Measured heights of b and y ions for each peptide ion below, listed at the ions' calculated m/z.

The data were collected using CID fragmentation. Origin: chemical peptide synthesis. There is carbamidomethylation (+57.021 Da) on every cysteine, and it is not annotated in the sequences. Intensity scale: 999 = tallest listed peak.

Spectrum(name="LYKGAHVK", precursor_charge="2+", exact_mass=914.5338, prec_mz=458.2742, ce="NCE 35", ions=[(147.1128,120,"y1"),(227.6423,20,"y4^2+"),(246.1812,180,"y2"),(267.1577,40,"b5^2+"),(277.1547,220,"b2"),(320.2005,480,"y6^2+"),(335.6872,60,"b6^2+"),(383.2401,120,"y3"),(385.2214,100,"b7^2+"),(401.7321,420,"y7^2+"),(405.2496,160,"b3"),(462.2711,40,"b4"),(511.2987,879,"y5"),(533.3082,80,"b5"),(639.3937,999,"y6"),(670.3671,180,"b6"),(769.4355,320,"b7"),(802.4570,80,"y7")])

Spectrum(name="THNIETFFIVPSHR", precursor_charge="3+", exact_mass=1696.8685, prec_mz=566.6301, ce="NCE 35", ions=[(239.1139,30,"b2"),(248.6350,90,"y4^2+"),(298.1454,40,"b5^2+"),(354.7112,10,"y6^2+"),(399.2099,40,"y3"),(422.2034,20,"b7^2+"),(428.2454,40,"y7^2+"),(496.2627,999,"y4"),(501.7796,20,"y8^2+"),(552.3035,220,"y9^2+"),(595.2834,240,"b5"),(601.8138,80,"b10^2+"),(616.8248,20,"y10^2+"),(673.3668,20,"y11^2+"),(696.3311,20,"b6"),(708.4152,130,"y6"),(730.3882,190,"y12^2+"),(762.3857,10,"b13^2+"),(843.3995,90,"b7"),(855.4835,40,"y7"),(990.4680,180,"b8"),(1103.5520,130,"b9"),(1202.6205,30,"b10")])

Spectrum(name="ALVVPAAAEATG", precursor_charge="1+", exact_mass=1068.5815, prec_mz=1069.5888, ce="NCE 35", ions=[(383.2653,10,"b4"),(551.3552,30,"b6"),(622.3923,90,"b7"),(687.3308,589,"y8"),(693.4294,140,"b8"),(786.3992,150,"y9"),(822.4720,310,"b9"),(885.4677,30,"y10"),(893.5091,629,"b10"),(994.5568,999,"b11"),(998.5517,20,"y11")])

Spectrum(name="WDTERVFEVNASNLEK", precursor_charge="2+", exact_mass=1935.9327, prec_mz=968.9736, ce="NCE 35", ions=[(389.2395,30,"y3"),(502.2564,10,"y9^2+"),(503.2824,40,"y4"),(532.2038,20,"b4"),(581.7800,10,"b9^2+"),(590.3144,70,"y5"),(638.8015,10,"b10^2+"),(661.3515,60,"y6"),(674.3200,30,"b11^2+"),(688.3049,50,"b5"),(703.3754,70,"y12^2+"),(717.8361,10,"b12^2+"),(767.8966,20,"y13^2+"),(775.3945,180,"y7"),(787.3734,70,"b6"),(818.4205,999,"y14^2+"),(831.3995,100,"b14^2+"),(874.4629,160,"y8"),(875.9340,70,"y15^2+"),(895.9208,40,"b15^2+"),(934.4418,120,"b7"),(1003.5055,60,"y9"),(1063.4844,270,"b8"),(1150.5739,70,"y10"),(1162.5527,260,"b9"),(1249.6423,50,"y11"),(1276.5957,110,"b10"),(1347.6328,130,"b11"),(1405.7434,20,"y12"),(1434.6648,70,"b12"),(1548.7078,80,"b13"),(1661.7919,70,"b14"),(1790.8344,80,"b15")])

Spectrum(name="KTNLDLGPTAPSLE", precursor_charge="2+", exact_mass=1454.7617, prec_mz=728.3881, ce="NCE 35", ions=[(261.1445,50,"y2"),(445.2293,649,"y4"),(457.2769,30,"b4"),(516.2664,100,"y5"),(554.8035,30,"b11^2+"),(572.3038,60,"b5"),(598.3195,20,"b12^2+"),(654.8615,210,"b13^2+"),(685.3879,240,"b6"),(714.3668,90,"y7"),(742.4094,70,"b7"),(771.3883,250,"y8"),(884.4724,70,"y9"),(940.5098,130,"b9"),(999.4993,50,"y10"),(1011.5469,999,"b10"),(1195.6317,50,"b12"),(1308.7158,10,"b13")])

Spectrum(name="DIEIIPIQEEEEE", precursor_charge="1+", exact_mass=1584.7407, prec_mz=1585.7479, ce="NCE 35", ions=[(471.2449,10,"b4"),(584.3290,20,"b5"),(681.3818,10,"b6"),(792.2894,50,"y6"),(922.5244,40,"b8"),(1002.4262,999,"y8"),(1051.5670,70,"b9"),(1115.5103,160,"y9"),(1180.6096,60,"b10"),(1228.5944,40,"y10"),(1309.6522,100,"b11"),(1357.6370,70,"y11"),(1438.6948,270,"b12")])

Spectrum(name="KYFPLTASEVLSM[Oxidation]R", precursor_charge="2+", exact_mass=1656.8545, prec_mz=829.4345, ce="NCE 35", ions=[(292.1656,30,"b2"),(409.1864,50,"y3"),(411.2314,50,"b7^2+"),(439.2340,220,"b3"),(522.2704,50,"y4"),(536.2867,10,"b4"),(568.8030,30,"b10^2+"),(610.3212,240,"y11^2+"),(621.3389,100,"y5"),(625.3450,10,"b11^2+"),(649.3708,100,"b5"),(683.8554,460,"y12^2+"),(742.3787,30,"b13^2+"),(750.3815,140,"y6"),(765.3871,70,"y13^2+"),(821.4556,110,"b7"),(837.4135,90,"y7"),(908.4506,200,"y8"),(1009.4983,230,"y9"),(1037.5303,60,"b9"),(1122.5823,90,"y10"),(1136.5986,40,"b10"),(1219.6351,999,"y11"),(1249.6827,70,"b11"),(1336.7147,10,"b12"),(1366.7035,220,"y12"),(1483.7501,20,"b13"),(1529.7668,150,"y13")])

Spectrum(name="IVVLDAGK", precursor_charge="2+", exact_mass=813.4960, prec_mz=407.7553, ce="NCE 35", ions=[(213.1598,340,"b2"),(275.1714,20,"y3"),(301.6790,10,"y6^2+"),(312.2282,50,"b3"),(390.1983,30,"y4"),(425.3122,10,"b4"),(503.2824,110,"y5"),(540.3392,10,"b5"),(602.3508,999,"y6"),(701.4192,40,"y7")])

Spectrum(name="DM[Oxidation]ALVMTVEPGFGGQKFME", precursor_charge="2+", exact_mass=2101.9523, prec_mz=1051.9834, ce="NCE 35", ions=[(334.1067,30,"b3"),(426.1693,10,"y3"),(447.1908,30,"b4"),(546.2592,50,"b5"),(554.2643,40,"y4"),(613.7792,30,"y11^2+"),(677.2997,70,"b6"),(682.3229,10,"y5"),(739.3444,30,"y6"),(778.3474,60,"b7"),(779.3574,20,"y14^2+"),(796.3658,120,"y7"),(839.4024,20,"b16^2+"),(877.4158,130,"b8"),(912.9366,170,"b17^2+"),(920.9523,30,"y17^2+"),(943.4342,50,"y8"),(978.4568,390,"b18^2+"),(994.4700,30,"y18^2+"),(1000.4557,50,"y9"),(1006.4584,250,"b9"),(1097.5084,999,"y10"),(1160.5326,10,"b11"),(1226.5510,430,"y11"),(1307.6011,70,"b12"),(1325.6195,100,"y12"),(1364.6224,20,"b13"),(1426.6671,170,"y13"),(1549.7025,40,"b15"),(1557.7076,120,"y14"),(1656.7760,50,"y15"),(1677.7975,40,"b16"),(1824.8658,20,"b17")])

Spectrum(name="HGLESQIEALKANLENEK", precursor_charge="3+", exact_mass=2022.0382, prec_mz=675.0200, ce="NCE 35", ions=[(195.0876,40,"b2"),(276.1554,20,"y2"),(308.1717,40,"b3"),(373.6876,20,"y6^2+"),(383.1981,60,"b7^2+"),(390.1983,160,"y3"),(409.2061,20,"y7^2+"),(437.2143,80,"b4"),(447.7194,120,"b8^2+"),(473.2536,100,"y8^2+"),(483.2380,80,"b9^2+"),(519.2409,80,"y4"),(524.2463,40,"b5"),(529.7957,90,"y9^2+"),(539.7800,10,"b10^2+"),(565.3142,130,"y10^2+"),(629.8355,90,"y11^2+"),(632.3250,80,"y5"),(639.3461,110,"b12^2+"),(652.3049,290,"b6"),(686.3776,20,"y12^2+"),(696.3675,70,"b13^2+"),(746.3679,230,"y6"),(750.4069,30,"y13^2+"),(752.9095,30,"b14^2+"),(765.3890,190,"b7"),(793.9229,180,"y14^2+"),(817.4050,879,"y7"),(858.4442,270,"y15^2+"),(874.4523,70,"b16^2+"),(894.4316,220,"b8"),(914.9862,500,"y16^2+"),(938.9736,150,"b17^2+"),(943.4969,999,"y17^2+"),(945.5000,340,"y8"),(965.4687,280,"b9"),(1058.5841,90,"y9"),(1078.5527,450,"b10"),(1129.6212,70,"y10"),(1206.6477,10,"b11"),(1258.6637,40,"y11"),(1371.7478,20,"y12")])

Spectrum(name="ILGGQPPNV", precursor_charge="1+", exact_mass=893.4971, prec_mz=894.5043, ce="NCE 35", ions=[(329.1819,40,"y3"),(426.2347,999,"y4"),(566.3297,30,"b6"),(668.3362,50,"y7"),(777.4254,70,"b8")])

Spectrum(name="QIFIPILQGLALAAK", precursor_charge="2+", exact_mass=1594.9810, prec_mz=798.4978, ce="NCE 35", ions=[(242.1499,20,"b2"),(389.2183,110,"b3"),(473.3082,10,"y5"),(502.3024,110,"b4"),(547.8502,120,"y11^2+"),(604.3923,20,"y12^2+"),(643.4138,50,"y7"),(712.4392,10,"b6"),(771.4723,60,"y8"),(884.5564,60,"y9"),(953.5818,20,"b8"),(997.6404,10,"y10"),(1094.6932,999,"y11"),(1207.7772,60,"y12"),(1354.8457,120,"y13")])